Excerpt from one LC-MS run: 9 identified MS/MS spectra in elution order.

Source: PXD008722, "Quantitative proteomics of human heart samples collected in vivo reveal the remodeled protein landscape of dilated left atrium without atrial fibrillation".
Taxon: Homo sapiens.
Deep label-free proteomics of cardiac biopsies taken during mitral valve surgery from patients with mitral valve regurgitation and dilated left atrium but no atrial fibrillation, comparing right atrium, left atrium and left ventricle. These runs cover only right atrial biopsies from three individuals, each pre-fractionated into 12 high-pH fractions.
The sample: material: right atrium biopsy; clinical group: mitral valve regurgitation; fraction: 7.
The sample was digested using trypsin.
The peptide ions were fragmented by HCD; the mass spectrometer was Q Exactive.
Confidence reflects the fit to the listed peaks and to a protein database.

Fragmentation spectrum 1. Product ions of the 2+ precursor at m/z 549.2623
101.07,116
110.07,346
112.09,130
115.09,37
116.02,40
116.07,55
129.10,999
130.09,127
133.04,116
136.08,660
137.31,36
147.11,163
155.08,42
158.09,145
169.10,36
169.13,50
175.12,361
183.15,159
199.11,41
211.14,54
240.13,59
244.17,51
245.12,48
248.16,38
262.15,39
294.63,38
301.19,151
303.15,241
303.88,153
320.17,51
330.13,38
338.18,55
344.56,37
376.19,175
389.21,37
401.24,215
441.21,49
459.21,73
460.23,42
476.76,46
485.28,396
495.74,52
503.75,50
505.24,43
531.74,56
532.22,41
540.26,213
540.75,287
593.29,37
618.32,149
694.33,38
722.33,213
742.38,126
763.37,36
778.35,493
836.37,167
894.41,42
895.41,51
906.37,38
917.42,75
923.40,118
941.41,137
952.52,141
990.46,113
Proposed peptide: YRC(+57.02)LENSR [0.99]
Chemical formula: C44H72N16O15S
Monoisotopic mass: 1096.5084 Da
Matched intensity: 47%
Assignments: 175.12: y1, 262.15: y2, 376.19: y3, 505.24: y4, 618.32: y5, 778.35: y6, 320.17: b2, 593.29: b4, 722.33: b5, 836.37: b6, 923.40: b7, 158.09: y1-NH3, 245.12: y2-NH3, 917.42: y7-NH3, 459.21: y7-NH3^2, 303.15: b2-NH3, 906.37: b7-NH3, 694.33: a5, 895.41: a7, 540.26: prec-H2O^2, 540.75: prec-NH3^2, 112.09: imm. R-NH3, 133.04: imm. C(cam), 136.08: imm. Y

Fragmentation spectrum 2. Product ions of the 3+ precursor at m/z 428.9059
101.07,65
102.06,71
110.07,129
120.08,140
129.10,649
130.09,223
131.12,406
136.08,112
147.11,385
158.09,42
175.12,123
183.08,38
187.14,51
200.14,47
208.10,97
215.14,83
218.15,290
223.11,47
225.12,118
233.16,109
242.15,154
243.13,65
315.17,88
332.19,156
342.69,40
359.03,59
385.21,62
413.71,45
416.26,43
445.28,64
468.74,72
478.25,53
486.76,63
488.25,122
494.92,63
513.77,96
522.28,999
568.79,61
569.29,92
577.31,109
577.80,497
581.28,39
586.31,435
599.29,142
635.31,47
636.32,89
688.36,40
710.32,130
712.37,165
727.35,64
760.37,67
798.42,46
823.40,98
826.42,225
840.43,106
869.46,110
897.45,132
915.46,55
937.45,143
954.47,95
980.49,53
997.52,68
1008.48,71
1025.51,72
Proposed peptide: LQAQRNELNAK [0.99]
Chemical formula: C53H93N19O18
Monoisotopic mass: 1283.6946 Da
Matched intensity: 57%
Assignments: 147.11: y1, 218.15: y2, 332.19: y3, 445.28: y4, 688.36: y6, 486.76: y8^2, 522.28: y9^2, 586.31: y10^2, 242.15: b2, 840.43: b7, 129.10: y1-H2O, 130.09: y1-NH3, 200.14: y2-H2O, 315.17: y3-NH3, 478.25: y8-NH3^2, 513.77: y9-NH3^2, 577.31: y10-H2O^2, 577.80: y10-NH3^2, 225.12: b2-NH3, 823.40: b7-NH3, 215.14: int EL-CO, 243.13: int EL, 101.07: imm. Q, 102.06: imm. E

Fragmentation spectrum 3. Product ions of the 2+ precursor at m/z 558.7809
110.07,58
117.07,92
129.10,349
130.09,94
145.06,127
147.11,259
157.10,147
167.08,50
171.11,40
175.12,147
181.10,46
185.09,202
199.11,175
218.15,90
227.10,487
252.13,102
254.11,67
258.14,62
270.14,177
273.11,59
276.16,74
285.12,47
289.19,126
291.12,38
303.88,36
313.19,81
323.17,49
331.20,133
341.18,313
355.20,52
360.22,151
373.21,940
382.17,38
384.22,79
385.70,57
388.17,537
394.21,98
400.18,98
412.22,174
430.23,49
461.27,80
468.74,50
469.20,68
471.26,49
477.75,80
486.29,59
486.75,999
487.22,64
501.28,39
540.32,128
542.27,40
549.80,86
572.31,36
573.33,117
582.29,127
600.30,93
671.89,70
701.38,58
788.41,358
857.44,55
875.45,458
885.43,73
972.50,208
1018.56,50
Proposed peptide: GSPSSQSIPEK [0.99]
Chemical formula: C46H77N13O19
Monoisotopic mass: 1115.5459 Da
Matched intensity: 62%
Assignments: 147.11: y1, 276.16: y2, 373.21: y3, 486.29: y4, 573.33: y5, 701.38: y6, 788.41: y7, 875.45: y8, 972.50: y9, 486.75: y9^2, 145.06: b2, 129.10: y1-H2O, 130.09: y1-NH3, 258.14: y2-H2O, 355.20: y3-H2O, 385.70: y7-H2O^2, 857.44: y8-H2O, 477.75: y9-H2O^2, 117.07: a2, 157.10: int SP-CO, 167.08: int SP-H2O, 185.09: int SP, 199.11: int PE-CO, 227.10: int PE, 400.18: int PSSQ, 487.22: int PSSQS, 600.30: int PSSQSI

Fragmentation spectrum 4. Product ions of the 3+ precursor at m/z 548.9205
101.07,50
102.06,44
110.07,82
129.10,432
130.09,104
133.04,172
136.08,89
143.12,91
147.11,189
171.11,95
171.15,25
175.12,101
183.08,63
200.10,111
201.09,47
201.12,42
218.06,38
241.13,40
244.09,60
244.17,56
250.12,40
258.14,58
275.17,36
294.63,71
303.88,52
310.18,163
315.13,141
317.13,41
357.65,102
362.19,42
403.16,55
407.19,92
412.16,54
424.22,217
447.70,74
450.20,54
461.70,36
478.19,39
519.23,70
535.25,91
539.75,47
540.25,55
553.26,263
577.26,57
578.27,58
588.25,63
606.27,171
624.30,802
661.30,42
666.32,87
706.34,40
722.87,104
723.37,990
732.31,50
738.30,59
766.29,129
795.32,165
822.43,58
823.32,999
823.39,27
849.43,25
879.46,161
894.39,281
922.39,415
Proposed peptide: TRC(+57.02)TSC(+57.02)GVVAENYK [0.99]
Chemical formula: C66H109N21O24S2
Monoisotopic mass: 1643.7396 Da
Matched intensity: 84%
Assignments: 147.11: y1, 310.18: y2, 424.22: y3, 553.26: y4, 624.30: y5, 723.37: y6, 362.19: y6^2, 822.43: y7, 879.46: y8, 519.23: b4, 606.27: b5, 766.29: b6, 823.32: b7, 412.16: b7^2, 922.39: b8, 461.70: b8^2, 129.10: y1-H2O, 130.09: y1-NH3, 407.19: y3-NH3, 535.25: y4-H2O, 706.34: y6-NH3, 241.13: b2-NH3, 588.25: b5-H2O, 294.63: b5-H2O^2, 403.16: b7-H2O^2, 578.27: a5, 738.30: a6, 795.32: a7, 894.39: a8, 143.12: int VA-CO, 171.11: int VA, 183.08: int AE-H2O, 201.09: int AE, 218.06: int C(+57.02)G, 244.09: int EN, 315.13: int AEN, 317.13: int C(+57.02)GV, 478.19: int AENY, 102.06: imm. E, 133.04: imm. C(cam), 136.08: imm. Y

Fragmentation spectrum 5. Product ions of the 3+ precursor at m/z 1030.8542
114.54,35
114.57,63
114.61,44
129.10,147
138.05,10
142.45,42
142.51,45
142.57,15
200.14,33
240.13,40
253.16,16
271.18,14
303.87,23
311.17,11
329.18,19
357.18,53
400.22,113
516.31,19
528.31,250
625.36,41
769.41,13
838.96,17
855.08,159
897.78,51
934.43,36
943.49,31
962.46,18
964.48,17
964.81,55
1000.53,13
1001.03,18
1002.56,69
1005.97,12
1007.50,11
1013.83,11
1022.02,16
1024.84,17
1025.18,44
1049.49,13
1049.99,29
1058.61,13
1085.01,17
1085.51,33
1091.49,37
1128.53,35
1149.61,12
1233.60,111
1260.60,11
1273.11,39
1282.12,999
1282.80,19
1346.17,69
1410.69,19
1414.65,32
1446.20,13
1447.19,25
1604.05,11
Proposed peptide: AKAEKPPLSASSPQQRPPEPETGESAGTSR [0.90]
Chemical formula: C129H212N40O48
Monoisotopic mass: 3089.5378 Da
Matched intensity: 68%
Assignments: 1091.49: y11, 1414.65: y14, 962.46: y18^2, 1005.97: y19^2, 1049.49: y20^2, 1085.01: y21^2, 1128.53: y22^2, 1233.60: y24^2, 1282.12: y25^2, 1346.17: y26^2, 1410.69: y27^2, 1446.20: y28^2, 964.48: y28^3, 200.14: b2, 271.18: b3, 400.22: b4, 528.31: b5, 625.36: b6, 838.96: b16^2, 1000.53: b19^2, 1273.11: y25-H2O^2, 253.16: b3-H2O, 1024.84: prec-H2O^3, 1025.18: prec-NH3^3, 311.17: int KAE-H2O, 329.18: int KAE, 964.81: y28^3 13C, 1001.03: b19^2 13C, 1049.99: y20^2 13C, 1085.51: y21^2 13C

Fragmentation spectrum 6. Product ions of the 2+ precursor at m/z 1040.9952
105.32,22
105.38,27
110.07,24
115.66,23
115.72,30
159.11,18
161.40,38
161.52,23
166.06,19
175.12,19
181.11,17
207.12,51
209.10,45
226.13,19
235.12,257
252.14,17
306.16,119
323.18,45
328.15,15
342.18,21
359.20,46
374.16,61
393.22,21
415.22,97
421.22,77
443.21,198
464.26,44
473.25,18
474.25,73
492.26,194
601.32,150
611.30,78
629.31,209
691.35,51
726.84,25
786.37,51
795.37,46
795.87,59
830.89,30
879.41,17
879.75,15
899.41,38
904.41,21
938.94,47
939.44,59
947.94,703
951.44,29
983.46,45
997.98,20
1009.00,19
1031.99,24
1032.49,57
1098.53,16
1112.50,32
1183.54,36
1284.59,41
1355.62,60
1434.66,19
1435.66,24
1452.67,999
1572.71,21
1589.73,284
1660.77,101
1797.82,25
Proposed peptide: SVPHAHPATAEYEFANPSR [0.99]
Chemical formula: C92H133N27O29
Monoisotopic mass: 2079.9763 Da
Matched intensity: 89%
Assignments: 175.12: y1, 359.20: y3, 473.25: y4, 691.35: y6, 983.46: y8, 1112.50: y9, 1183.54: y10, 1284.59: y11, 1355.62: y12, 1452.67: y13, 726.84: y13^2, 1589.73: y14, 795.37: y14^2, 1660.77: y15, 830.89: y15^2, 1797.82: y16, 899.41: y16^2, 947.94: y17^2, 421.22: b4, 492.26: b5, 629.31: b6, 1098.53: b11, 342.18: y3-NH3, 1434.66: y13-H2O, 1435.66: y13-NH3, 1572.71: y14-NH3, 786.37: y14-H2O^2, 938.94: y17-H2O^2, 939.44: y17-NH3^2, 474.25: b5-H2O, 611.30: b6-H2O, 795.87: b15-H2O^2, 159.11: a2, 393.22: a4, 464.26: a5, 601.32: a6, 1031.99: prec-H2O^2, 1032.49: prec-NH3^2, 181.11: int HA-CO, 207.12: int PH-CO, 209.10: int HA, 235.12: int PH, 306.16: int PHA, 443.21: int PHAH, 110.07: imm. H

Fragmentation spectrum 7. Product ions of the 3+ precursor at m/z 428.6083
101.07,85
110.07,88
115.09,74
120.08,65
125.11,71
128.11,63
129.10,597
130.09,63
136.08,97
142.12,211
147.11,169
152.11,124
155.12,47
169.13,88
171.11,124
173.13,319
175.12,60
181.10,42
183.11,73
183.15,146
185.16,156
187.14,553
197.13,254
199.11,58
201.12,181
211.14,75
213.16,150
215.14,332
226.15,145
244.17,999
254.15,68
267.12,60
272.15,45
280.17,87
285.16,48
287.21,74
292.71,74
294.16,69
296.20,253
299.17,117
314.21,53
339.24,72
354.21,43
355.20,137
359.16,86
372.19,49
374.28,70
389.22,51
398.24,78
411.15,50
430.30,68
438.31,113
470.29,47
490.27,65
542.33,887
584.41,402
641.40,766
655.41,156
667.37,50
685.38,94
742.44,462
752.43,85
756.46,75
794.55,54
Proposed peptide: YKPTPIPIKVK [0.90]
Chemical formula: C63H106N14O14
Monoisotopic mass: 1282.8013 Da
Matched intensity: 17%
Assignments: 147.11: y1, 374.28: y3, 584.41: y5, 292.71: y5^2, 794.55: y7, 389.22: b3, 490.27: b4, 294.16: b5^2, 129.10: y1-H2O, 130.09: y1-NH3, 372.19: b3-NH3, 285.16: b5-H2O^2, 136.08: imm. Y

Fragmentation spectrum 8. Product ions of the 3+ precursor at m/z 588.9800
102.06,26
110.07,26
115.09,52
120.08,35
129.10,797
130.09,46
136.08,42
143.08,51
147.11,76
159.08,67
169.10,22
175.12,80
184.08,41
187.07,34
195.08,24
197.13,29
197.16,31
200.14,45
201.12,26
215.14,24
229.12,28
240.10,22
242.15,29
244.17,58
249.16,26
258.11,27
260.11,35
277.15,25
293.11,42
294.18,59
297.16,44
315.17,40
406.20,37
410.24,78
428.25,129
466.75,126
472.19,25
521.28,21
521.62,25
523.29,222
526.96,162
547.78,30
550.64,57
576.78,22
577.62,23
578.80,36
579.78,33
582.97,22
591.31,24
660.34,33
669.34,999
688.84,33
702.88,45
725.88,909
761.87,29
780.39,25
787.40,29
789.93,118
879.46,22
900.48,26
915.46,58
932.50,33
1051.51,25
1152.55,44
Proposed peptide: DAKLYEIGAGTSEVRR [0.90]
Chemical formula: C75H125N23O26
Monoisotopic mass: 1763.9166 Da
Matched intensity: 66%
Assignments: 175.12: y1, 932.50: y9, 466.75: y9^2, 523.29: y10^2, 669.34: y12^2, 725.88: y13^2, 789.93: y14^2, 526.96: y14^3, 550.64: y15^3, 187.07: b2, 315.17: b3, 428.25: b4, 591.31: b5, 787.40: y7-NH3, 915.46: y9-NH3, 578.80: y11-H2O^2, 660.34: y12-H2O^2, 297.16: b3-H2O, 410.24: b4-H2O, 159.08: a2, 582.97: prec-H2O^3, 200.14: int AK, 201.12: int EV-CO, 229.12: int EV, 242.15: int IGA, 249.16: int LY-CO, 277.15: int LY, 293.11: int YE, 406.20: int LYE, 102.06: imm. E, 136.08: imm. Y

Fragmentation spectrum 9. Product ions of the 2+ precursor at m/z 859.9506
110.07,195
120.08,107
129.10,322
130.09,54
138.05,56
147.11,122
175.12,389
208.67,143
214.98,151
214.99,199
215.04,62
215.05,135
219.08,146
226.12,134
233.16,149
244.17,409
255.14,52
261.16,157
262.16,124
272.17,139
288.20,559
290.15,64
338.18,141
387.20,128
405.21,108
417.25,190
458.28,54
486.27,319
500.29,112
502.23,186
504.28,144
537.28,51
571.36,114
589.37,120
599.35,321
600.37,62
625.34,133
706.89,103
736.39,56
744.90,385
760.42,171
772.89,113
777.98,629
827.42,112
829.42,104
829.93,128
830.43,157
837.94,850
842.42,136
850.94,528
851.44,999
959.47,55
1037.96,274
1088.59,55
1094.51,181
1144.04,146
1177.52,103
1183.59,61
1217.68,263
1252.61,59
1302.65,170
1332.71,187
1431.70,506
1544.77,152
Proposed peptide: TERDSLKETIEELR [0.99]
Chemical formula: C71H123N21O28
Monoisotopic mass: 1717.8846 Da
Matched intensity: 41%
Assignments: 175.12: y1, 288.20: y2, 417.25: y3, 760.42: y6, 1217.68: y10, 1332.71: y11, 744.90: y12^2, 387.20: b3, 502.23: b4, 830.43: b7, 959.47: b8, 1302.65: b11, 1431.70: b12, 1544.77: b13, 772.89: b13^2, 736.39: y12-NH3^2, 850.94: prec-H2O^2, 851.44: prec-NH3^2